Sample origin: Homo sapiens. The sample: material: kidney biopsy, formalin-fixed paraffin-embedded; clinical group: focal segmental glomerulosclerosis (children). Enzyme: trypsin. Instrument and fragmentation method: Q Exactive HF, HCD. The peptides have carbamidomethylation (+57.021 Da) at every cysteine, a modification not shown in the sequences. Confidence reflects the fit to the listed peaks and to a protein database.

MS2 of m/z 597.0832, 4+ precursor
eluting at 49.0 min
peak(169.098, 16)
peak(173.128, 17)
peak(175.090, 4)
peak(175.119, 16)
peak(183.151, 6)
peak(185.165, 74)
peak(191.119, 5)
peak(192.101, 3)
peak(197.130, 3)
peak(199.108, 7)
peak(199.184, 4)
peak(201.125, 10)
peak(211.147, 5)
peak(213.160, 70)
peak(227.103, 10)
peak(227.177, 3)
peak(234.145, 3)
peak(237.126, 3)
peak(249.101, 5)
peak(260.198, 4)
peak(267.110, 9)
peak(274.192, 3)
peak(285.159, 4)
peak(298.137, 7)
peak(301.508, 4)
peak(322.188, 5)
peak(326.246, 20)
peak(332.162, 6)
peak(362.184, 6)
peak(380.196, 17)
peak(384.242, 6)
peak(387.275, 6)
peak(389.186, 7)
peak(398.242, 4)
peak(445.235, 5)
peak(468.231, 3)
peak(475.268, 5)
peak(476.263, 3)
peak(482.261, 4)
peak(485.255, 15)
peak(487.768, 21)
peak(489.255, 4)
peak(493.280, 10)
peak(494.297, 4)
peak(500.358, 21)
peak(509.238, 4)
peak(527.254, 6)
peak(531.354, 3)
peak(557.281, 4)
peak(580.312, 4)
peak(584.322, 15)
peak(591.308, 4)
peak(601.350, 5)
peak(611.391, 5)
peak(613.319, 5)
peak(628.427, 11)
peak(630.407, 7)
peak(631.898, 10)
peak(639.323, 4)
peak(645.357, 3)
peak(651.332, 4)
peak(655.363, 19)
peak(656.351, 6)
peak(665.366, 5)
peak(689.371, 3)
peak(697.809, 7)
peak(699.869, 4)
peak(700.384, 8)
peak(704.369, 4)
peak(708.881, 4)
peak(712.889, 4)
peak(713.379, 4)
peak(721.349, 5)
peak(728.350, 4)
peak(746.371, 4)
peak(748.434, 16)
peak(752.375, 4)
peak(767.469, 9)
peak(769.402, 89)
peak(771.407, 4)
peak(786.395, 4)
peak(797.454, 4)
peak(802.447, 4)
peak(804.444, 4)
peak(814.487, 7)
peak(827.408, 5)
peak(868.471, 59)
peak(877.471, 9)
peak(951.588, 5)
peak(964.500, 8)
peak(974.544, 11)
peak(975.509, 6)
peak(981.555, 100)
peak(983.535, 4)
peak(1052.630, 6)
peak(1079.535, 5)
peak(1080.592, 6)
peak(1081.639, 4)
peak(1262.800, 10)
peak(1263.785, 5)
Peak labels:
| m/z | ion |
|---|---|
| 500.358 | y4 |
| 380.196 | b3 |
| 175.119 | y1 |
| 628.427 | y5 |
| 493.280 | b4 |
| 267.110 | b2 |
| 814.487 | y6 |
| 387.275 | y3 |
| 362.184 | b3-H2O |
| 611.391 | y5-NH3 |
| 249.101 | b2-H2O |
| 475.268 | b4-H2O |
| 712.889 | b13^2 |
| 704.369 | b13-NH3^2 |
| 786.395 | b14^2 |
| 274.192 | y2 |
Peptide call: EHIIPVVVSHNAQM[+15.9949]WQLLVR [fairly confident]
Modified residues: oxidation on M14
Molecular formula: C108H173N31O28S
Monoisotopic mass: 2384.2787 Da
Precursor error: +10.5 ppm
Matched intensity: 13%
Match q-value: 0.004
Protein match: Cadherin-16 (CDH16, O75309)
Protein positions: 739-758
Observed mass: 2384.304 Da
Further peaks fit a co-eluting peptide: LVLVNAVYFR, charge 2, m/z 597.36; its peaks: b2 213.160, y2 322.188, b3 326.246, y3 485.255, y4 584.322, y5 655.363, y6 769.402, y7 868.471, y8 981.555